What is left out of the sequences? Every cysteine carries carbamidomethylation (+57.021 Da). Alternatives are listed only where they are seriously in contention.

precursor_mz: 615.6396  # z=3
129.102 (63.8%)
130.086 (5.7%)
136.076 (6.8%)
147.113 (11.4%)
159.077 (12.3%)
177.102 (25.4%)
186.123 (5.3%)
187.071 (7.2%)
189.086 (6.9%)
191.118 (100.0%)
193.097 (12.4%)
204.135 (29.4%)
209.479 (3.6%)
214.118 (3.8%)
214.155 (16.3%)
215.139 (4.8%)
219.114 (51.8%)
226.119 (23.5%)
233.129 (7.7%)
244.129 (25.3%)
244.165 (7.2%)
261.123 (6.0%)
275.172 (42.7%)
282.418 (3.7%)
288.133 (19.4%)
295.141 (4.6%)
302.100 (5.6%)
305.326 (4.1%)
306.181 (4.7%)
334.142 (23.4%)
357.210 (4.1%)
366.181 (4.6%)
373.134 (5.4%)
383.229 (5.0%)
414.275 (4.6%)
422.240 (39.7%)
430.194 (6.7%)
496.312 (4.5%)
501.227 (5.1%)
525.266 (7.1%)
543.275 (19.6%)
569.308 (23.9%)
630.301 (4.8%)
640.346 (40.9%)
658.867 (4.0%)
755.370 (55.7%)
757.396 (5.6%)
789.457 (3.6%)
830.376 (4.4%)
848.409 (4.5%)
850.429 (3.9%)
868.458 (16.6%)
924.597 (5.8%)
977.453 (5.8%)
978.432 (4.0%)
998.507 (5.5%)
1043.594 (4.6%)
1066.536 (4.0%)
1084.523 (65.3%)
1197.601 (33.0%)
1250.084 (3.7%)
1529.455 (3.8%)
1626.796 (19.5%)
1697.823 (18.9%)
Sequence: FADADKISEIDAFFAGK (prob. 0.99)
Precursor mass error: -1.2 ppm
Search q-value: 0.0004
Order not shown by the fragments: A4-K6
Labelled peaks: 147.113 y1, 204.135 y2, 275.172 y3, 422.240 y4, 569.308 y5, 640.346 y6, 755.370 y7, 868.458 y8, 1084.523 y10, 1197.601 y11, 1626.796 y15, 1697.823 y16, 219.114 b2, 334.142 b3, 848.409 b8, 977.453 b9, 129.102 y1-H2O, 130.086 y1-NH3, 186.123 y2-H2O, 1066.536 y10-H2O, 191.118 a2, 159.077 int(AD-CO), 187.071 int(AD), 244.129 int(DK), 302.100 int(DAD), 366.181 int(AFF), 373.134 int(ADAD), 430.194 int(DADK)

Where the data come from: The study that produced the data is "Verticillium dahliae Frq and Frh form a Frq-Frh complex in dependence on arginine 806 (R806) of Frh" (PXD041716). Biological source: Verticillium dahliae JR2. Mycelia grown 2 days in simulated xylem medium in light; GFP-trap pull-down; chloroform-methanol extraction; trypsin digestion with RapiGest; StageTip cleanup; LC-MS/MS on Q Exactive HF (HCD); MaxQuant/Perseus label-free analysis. Sample details: strain: JR2; material: mycelium; medium: simulated xylem medium; time: 2 days; extract: GFP pull-down eluate. Digested with trypsin. Spectrometer: Q Exactive HF. Peaks come from MaxQuant's processed lists, in which most multiply charged fragments are given as 1+.